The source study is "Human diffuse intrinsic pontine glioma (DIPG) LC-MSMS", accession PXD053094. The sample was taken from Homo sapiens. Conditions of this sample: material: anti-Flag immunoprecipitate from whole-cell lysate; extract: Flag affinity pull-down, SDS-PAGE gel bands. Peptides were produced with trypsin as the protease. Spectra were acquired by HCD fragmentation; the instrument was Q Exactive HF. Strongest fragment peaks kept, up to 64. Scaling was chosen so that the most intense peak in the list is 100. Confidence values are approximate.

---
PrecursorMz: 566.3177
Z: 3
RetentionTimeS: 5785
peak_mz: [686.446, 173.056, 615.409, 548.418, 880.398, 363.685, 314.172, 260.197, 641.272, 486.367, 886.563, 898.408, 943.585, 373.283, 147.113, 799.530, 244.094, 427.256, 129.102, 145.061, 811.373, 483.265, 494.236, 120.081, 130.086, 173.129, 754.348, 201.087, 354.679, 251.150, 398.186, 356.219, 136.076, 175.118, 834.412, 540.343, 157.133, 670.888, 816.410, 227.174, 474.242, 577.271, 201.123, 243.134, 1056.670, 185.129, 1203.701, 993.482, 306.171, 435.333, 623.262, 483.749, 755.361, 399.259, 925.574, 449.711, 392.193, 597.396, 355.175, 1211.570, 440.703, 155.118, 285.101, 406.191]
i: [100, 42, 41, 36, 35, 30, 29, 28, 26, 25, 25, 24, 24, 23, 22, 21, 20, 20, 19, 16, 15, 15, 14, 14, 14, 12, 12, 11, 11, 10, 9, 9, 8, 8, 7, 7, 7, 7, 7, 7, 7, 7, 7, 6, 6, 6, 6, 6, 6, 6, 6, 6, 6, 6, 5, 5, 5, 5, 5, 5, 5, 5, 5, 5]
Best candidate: DGALHM(+15.99)IGSLAEILLK - confident, 99%
PTMs: oxidation on M6 | Molecular formula: C75H129N19O23S | Calculated mass: 1695.9229 Da | Precursor mass error: +4.9 ppm | Matched intensity: 80% | Bond coverage: 14 of 15 | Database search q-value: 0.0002 | Source protein: Importin-7 (IPO7, O95373) | Protein's organism: Homo sapiens | Observed mass: 1695.931 Da
Ion assignments: 686.446 y6, 173.056 b2, 615.409 y5, 880.398 b9-H2O, 314.172 int. LAE, 260.197 y2, 641.272 b6, 486.367 y4, 886.563 y8, 898.408 b9, 943.585 y9, 373.283 y3, 147.113 y1, 799.530 y7, 244.094 b3, 427.256 int. LAEI, 129.102 y1-H2O, 145.061 a2, 811.373 b8, 494.236 b5, 130.086 y1-NH3, 173.129 int. SL-CO, 754.348 b7, 201.087 int. AE, 251.150 int. LH, 398.186 int. LHM(+15.99), 356.219 int. EIL, 834.412 b9-CH4SO, 157.133 int. AL-CO, 670.888 y12++, 227.174 int. IL, 577.271 b6-CH4SO, 201.123 int. SL, 243.134 int. EI, 1056.670 y10, 185.129 int. AL, 1203.701 y11, 993.482 b10-H2O, 623.262 b6-H2O, 925.574 y9-H2O, 449.711 b9++, 597.396 y5-H2O, 1211.570 b12, 440.703 b9-H2O++, 285.101 int. HM(+15.99), 406.191 b8++